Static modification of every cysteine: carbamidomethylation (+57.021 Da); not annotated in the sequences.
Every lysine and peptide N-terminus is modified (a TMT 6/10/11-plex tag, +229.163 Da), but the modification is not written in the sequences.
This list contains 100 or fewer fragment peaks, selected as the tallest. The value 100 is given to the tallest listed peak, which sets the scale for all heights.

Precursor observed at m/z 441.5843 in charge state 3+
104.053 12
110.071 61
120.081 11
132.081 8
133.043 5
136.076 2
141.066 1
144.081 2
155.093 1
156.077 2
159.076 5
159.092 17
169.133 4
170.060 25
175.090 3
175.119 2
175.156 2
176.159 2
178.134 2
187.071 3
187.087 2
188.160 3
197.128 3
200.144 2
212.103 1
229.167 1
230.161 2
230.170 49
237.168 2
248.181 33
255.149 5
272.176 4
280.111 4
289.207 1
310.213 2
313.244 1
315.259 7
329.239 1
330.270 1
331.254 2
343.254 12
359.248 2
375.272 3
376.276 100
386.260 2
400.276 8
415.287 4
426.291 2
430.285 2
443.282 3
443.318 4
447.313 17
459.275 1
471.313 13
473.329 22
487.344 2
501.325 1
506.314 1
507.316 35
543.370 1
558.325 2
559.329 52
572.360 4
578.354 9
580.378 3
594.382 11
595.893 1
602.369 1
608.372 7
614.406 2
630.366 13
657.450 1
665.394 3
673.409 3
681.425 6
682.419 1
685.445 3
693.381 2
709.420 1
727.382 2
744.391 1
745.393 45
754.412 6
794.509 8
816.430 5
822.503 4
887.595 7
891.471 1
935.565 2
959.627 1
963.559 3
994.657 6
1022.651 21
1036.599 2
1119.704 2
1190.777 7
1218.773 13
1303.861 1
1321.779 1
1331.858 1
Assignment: LTDADAMK
Est. probability: 0.90
Also possible: n/a
Modifications: only the fixed ones
Molecular formula: C51[13C]8H101N11[15N]2O18S
Backbone bonds with an ion: 6 of 7
Observed mass: 1321.731 Da
Residues whose order the peaks leave open: T2-D3
Explained peaks:
m/z 104.053: immonium M
m/z 230.170: whole tag
m/z 315.259: a1+
m/z 343.254: b1+
m/z 359.248: y1-NH3+
m/z 376.276: y1+
m/z 426.291: b2-H2O+
m/z 507.316: y2+
m/z 559.329: b3+
m/z 578.354: y3+
m/z 602.369: a4+
m/z 630.366: b4+
m/z 693.381: y4+
m/z 727.382: b5-H2O+
m/z 745.393: b5+
m/z 816.430: b6+

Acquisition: The specimen is from Homo sapiens. Experimental condition: material: esophageal biopsy; multiplexed: Barrett's esophagus, paired adjacent normal and non-Barrett's control biopsies. Proteins were digested with trypsin. Acquired on Q Exactive HF-X. The peak lists were processed by MaxQuant, which moves fragments of known charge to their 1+ m/z.